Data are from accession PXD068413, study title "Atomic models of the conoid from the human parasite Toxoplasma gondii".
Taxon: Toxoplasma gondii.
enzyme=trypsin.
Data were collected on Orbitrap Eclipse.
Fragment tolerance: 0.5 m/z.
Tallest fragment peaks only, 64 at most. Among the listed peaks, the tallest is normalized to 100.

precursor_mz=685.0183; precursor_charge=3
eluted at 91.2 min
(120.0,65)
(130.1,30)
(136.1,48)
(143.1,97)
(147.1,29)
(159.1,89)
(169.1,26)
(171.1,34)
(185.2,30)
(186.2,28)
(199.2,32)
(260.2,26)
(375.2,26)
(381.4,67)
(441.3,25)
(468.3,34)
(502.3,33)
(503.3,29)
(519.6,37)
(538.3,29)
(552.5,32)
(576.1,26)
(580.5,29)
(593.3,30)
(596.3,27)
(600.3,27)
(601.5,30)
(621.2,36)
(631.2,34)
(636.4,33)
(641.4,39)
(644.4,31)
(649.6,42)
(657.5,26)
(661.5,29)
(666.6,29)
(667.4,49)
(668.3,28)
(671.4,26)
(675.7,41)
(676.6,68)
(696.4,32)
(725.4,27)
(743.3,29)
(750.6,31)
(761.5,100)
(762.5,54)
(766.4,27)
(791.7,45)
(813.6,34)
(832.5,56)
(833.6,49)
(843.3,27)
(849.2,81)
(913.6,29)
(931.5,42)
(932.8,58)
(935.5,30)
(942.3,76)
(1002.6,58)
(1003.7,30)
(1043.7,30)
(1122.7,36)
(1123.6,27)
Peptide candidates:
#1 GLWDLDDHVAVAPAGFELK: 99%
Mods: none
Chemical formula: C95H141N23O28
Theoretical neutral mass: 2052.0316 Da
Mass error: +0.7 ppm
Bonds covered: 10 of 18
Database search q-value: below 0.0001
Neutral mass: 2052.033 Da
Fragment annotation: 147.1 [y1], 260.2 [y2], 593.3 [y5], 761.5 [y7], 381.4 [y7++], 832.5 [y8], 931.5 [y9], 1002.6 [y10], 502.3 [y10++], 791.7 [y15++], 849.2 [y16++], 942.3 [y17++], 171.1 [b2], 1122.7 [b10], 130.1 [y1-NH3], 743.3 [y7-H2O], 143.1 [a2], 120.0 [imm(F)], 159.1 [imm(W)], 762.5 [y7 isotope], 1003.7 [y10 isotope], 1123.6 [b10 isotope]